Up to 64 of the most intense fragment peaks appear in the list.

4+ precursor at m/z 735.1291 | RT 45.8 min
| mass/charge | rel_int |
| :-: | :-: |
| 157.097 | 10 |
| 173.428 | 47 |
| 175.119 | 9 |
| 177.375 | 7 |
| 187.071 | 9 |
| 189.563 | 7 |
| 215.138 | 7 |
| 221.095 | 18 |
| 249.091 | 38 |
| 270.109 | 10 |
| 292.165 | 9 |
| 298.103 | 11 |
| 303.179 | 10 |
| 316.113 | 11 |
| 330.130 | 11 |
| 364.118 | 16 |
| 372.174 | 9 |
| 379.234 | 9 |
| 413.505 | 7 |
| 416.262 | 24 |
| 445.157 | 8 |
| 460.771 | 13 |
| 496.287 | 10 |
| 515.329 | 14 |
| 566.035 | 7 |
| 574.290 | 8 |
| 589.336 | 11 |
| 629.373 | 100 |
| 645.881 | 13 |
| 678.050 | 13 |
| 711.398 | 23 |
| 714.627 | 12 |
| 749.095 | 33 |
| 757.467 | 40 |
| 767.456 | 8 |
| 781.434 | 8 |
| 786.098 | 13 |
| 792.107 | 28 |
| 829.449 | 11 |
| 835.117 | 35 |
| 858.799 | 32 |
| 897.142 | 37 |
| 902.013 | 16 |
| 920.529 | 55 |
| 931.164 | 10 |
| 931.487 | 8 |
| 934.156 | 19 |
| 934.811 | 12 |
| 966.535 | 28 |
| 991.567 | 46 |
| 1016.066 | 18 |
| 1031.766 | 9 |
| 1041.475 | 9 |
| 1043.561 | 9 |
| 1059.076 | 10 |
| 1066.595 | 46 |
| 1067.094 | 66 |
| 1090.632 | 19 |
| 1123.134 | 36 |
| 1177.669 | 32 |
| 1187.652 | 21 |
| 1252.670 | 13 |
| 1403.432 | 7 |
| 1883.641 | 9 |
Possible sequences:
1) M[+15.9949]TDAEELTVEERNLLSVAYKNVIGAR, secure
Modified residues: oxidation on M1
Monoisotopic mass: 2936.4913 Da
Precursor mass error: -1.4 ppm
Intensity explained: 77%
Backbone bonds with an ion: 20 of 25
Precursor neutral mass: 2936.487 Da
Residues whose order the peaks leave open: M1-T2, E11-L14, G24-A25
Identified fragments:
| m/z | ion |
|---|---|
| 629.373 | y6 |
| 1067.094 | y19 2+ 13C |
| 920.529 | y8 |
| 1066.595 | y19 2+ |
| 991.567 | y9 |
| 757.467 | y7 |
| 249.091 | b2 |
| 897.142 | y24 3+ |
| 1123.134 | y20 2+ |
| 835.117 | y22 3+ |
| 749.095 | y20 3+ |
| 858.799 | y23 3+ |
| 1177.669 | y11 |
| 966.535 | y17 2+ |
| 792.107 | y21 3+ |
| 416.262 | y4 |
| 711.398 | y19 3+ |
| 1187.652 | y21 2+ |
| 1090.632 | y10 |
| 1016.066 | y18 2+ |
| 221.095 | a2 |
| 902.013 | y16 2+ |
| 364.118 | b3 |
| 515.329 | y5 |
| 460.771 | y8 2+ |
| 645.881 | y12 2+ |
| 589.336 | y11 2+ |
| 330.130 | int AEE |
| 316.113 | int DAE |
| 298.103 | int DAE-H2O |
| 303.179 | y3 |
| 496.287 | y9 2+ |
| 175.119 | y1 |
| 379.234 | y7 2+ |
| 187.071 | int DA |
| 372.174 | int EEL |
| 292.165 | int YK |
| 445.157 | int DAEE |
| 215.138 | int LT |

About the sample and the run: The protein sample was treated with trypsin for digestion. Instrument: Orbitrap Fusion (fragmentation by HCD).